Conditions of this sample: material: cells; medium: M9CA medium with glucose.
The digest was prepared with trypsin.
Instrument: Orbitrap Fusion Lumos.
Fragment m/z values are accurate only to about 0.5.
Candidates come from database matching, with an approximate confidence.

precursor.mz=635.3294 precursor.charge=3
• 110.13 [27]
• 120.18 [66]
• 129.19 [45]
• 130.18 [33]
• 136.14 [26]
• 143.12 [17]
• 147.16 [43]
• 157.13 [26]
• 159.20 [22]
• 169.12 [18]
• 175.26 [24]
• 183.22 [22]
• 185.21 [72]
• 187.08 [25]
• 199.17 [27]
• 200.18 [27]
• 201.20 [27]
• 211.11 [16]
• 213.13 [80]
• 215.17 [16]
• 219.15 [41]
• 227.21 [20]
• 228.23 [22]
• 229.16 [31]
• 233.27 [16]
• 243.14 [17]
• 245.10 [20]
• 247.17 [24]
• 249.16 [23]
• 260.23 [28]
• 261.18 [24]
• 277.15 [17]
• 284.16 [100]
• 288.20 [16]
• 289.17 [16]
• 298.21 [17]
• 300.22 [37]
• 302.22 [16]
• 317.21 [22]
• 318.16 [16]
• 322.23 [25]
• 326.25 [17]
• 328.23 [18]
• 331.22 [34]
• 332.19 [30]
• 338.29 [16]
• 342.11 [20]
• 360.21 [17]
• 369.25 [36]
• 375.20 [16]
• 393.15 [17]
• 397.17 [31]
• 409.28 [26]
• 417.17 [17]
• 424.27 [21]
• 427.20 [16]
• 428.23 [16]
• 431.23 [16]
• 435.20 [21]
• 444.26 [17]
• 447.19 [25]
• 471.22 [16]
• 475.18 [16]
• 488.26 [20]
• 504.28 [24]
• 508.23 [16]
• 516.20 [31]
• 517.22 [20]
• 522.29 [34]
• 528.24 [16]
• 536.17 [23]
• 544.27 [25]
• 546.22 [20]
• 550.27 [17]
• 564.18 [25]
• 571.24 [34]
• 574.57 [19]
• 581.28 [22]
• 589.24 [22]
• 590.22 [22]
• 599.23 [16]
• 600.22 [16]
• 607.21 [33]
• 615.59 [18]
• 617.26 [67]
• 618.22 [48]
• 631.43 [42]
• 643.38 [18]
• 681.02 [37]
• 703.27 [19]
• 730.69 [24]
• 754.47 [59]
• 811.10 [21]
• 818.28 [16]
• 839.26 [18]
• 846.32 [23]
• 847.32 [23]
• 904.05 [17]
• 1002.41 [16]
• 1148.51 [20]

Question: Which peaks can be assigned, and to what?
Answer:
147.16,y1 +K
260.23,y2 +I
331.22,y3 +A
444.26,y4 +I
1148.51,y10
631.43,y11^2 +I
681.02,y12^2 +V
754.47,y13^2 +F
811.10,y14^2 +L
904.05,y16^2 +DA
213.13,b2 +PD
284.16,b3 +A
397.17,b4 +L
544.27,b5 +F
643.38,b6 +V
129.19,y1-18
185.21,a2
110.13,H immonium
120.18,F immonium

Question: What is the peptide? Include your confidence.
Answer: PDALFVIDADHEHIAIK - probable

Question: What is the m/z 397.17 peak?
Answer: The peak at m/z 397.17 comes from b4, that is, the first 4 residues (PDAL), charge 1+.

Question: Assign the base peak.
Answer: The peak at m/z 284.16 is assigned to b3, which represents the first 3 residues (PDA), charge 1+.

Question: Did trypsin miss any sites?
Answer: No missed sites.